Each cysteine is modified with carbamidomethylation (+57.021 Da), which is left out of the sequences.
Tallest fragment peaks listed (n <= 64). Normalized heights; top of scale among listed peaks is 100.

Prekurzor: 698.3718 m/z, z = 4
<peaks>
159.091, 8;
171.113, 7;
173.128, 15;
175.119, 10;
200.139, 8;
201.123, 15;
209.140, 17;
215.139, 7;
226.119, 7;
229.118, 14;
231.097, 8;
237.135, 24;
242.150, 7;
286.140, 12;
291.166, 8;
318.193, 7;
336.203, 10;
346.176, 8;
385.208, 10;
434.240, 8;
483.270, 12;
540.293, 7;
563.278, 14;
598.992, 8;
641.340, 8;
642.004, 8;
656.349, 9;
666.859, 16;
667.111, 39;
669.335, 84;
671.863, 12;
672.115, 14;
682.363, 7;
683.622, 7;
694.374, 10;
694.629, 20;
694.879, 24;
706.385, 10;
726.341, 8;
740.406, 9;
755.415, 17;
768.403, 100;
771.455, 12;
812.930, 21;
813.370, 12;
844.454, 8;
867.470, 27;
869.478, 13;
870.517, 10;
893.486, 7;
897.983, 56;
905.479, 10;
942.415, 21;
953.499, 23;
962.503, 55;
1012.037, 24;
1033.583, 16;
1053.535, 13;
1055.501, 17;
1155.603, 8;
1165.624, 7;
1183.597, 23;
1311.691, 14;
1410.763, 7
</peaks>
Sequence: HVVFGEVVEGLDVVKKIESYGSQSGK, probability 99%
Modified residues: none | Chemical formula: C125H200N32O40 | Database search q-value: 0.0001
Peak assignments:
<peaks>
159.091, 8 = ?;
171.113, 7 = internal-GL;
173.128, 15 = ?;
175.119, 10 = ?;
200.139, 8 = ?;
201.123, 15 = internal-EV-CO;
209.140, 17 = a2;
215.139, 7 = ?;
226.119, 7 = ?;
229.118, 14 = internal-EV;
231.097, 8 = ?;
237.135, 24 = b2;
242.150, 7 = ?;
286.140, 12 = internal-GEV;
291.166, 8 = y3;
318.193, 7 = b3-H2O;
336.203, 10 = b3;
346.176, 8 = ?;
385.208, 10 = internal-GEVV;
434.240, 8 = b8(2+);
483.270, 12 = b4;
540.293, 7 = b5;
563.278, 14 = y6;
598.992, 8 = y17(3+);
641.340, 8 = a6;
642.004, 8 = y18(3+);
656.349, 9 = y12(2+);
666.859, 16 = ?;
667.111, 39 = ?;
669.335, 84 = b6;
671.863, 12 = ?;
672.115, 14 = ?;
682.363, 7 = ?;
683.622, 7 = ?;
694.374, 10 = ?;
694.629, 20 = ?;
694.879, 24 = ?;
706.385, 10 = ?;
726.341, 8 = y7;
740.406, 9 = a7;
755.415, 17 = y14(2+);
768.403, 100 = b7;
771.455, 12 = ?;
812.930, 21 = y15(2+);
813.370, 12 = y8;
844.454, 8 = ?;
867.470, 27 = b8;
869.478, 13 = y16(2+);
870.517, 10 = ?;
893.486, 7 = ?;
897.983, 56 = y17(2+);
905.479, 10 = ?;
942.415, 21 = y9;
953.499, 23 = y18-H2O(2+);
962.503, 55 = y18(2+);
1012.037, 24 = y19(2+);
1033.583, 16 = ?;
1053.535, 13 = b10;
1055.501, 17 = y10;
1155.603, 8 = ?;
1165.624, 7 = ?;
1183.597, 23 = y11;
1311.691, 14 = y12;
1410.763, 7 = y13
</peaks>

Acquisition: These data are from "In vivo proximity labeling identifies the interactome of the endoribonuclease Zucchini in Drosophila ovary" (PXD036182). Sample: Drosophila melanogaster. Sample conditions: material: ovary; genotype: transgenic Zucchini-TurboID; treatment: bait: Zucchini-TurboID; extract: streptavidin-enriched biotinylated peptides. Proteins were subjected to digestion with trypsin. Spectra from Orbitrap Eclipse, fragmentation method HCD.